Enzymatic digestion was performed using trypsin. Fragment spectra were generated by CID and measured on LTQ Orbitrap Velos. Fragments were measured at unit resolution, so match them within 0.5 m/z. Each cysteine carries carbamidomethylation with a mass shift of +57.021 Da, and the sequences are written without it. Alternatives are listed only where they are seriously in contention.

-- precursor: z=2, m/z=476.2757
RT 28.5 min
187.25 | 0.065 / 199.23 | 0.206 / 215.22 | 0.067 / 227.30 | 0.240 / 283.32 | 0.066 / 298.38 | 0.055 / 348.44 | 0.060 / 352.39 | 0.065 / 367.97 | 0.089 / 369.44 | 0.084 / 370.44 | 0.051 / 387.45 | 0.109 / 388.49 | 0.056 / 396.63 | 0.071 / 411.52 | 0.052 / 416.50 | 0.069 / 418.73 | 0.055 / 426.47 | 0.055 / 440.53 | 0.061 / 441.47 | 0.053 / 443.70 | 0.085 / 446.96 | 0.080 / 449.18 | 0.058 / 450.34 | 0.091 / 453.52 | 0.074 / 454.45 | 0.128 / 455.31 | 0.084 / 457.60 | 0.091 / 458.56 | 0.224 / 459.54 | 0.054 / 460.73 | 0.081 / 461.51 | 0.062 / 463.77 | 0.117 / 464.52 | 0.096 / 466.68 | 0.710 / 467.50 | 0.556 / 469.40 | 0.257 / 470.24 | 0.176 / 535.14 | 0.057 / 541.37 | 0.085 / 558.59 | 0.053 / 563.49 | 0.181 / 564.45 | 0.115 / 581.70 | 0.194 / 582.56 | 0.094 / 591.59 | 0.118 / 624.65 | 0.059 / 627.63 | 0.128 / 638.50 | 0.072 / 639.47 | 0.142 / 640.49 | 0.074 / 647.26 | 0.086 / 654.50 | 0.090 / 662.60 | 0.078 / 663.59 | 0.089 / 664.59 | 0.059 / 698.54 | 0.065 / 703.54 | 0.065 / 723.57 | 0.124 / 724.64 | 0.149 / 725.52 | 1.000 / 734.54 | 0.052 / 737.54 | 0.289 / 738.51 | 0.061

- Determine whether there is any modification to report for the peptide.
  Yes. Mods: a heavy SILAC label on K9.

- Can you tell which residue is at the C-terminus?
  K, that is, lysine.

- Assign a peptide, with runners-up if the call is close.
  1) IIALDGDTK[Label:13C(6)] - confident

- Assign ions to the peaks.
  - y7, 725.52
- b2, 227.30
- a2, 199.23
- y6, 654.50
- y5, 541.37
- y3, 369.44
- b7, 698.54
- b3, 298.38
- y4, 426.47
- b4, 411.52

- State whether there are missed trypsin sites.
  Missed sites: 0.

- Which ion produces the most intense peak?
  It is y7 at m/z 725.52: the last 7 residues (ALDGDTK), charge 1+.

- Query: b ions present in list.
  b2, b3, b4 and b7.

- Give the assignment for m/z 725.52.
  The ion at m/z 725.52 is y7, corresponding to the last 7 residues (ALDGDTK), charge 1+.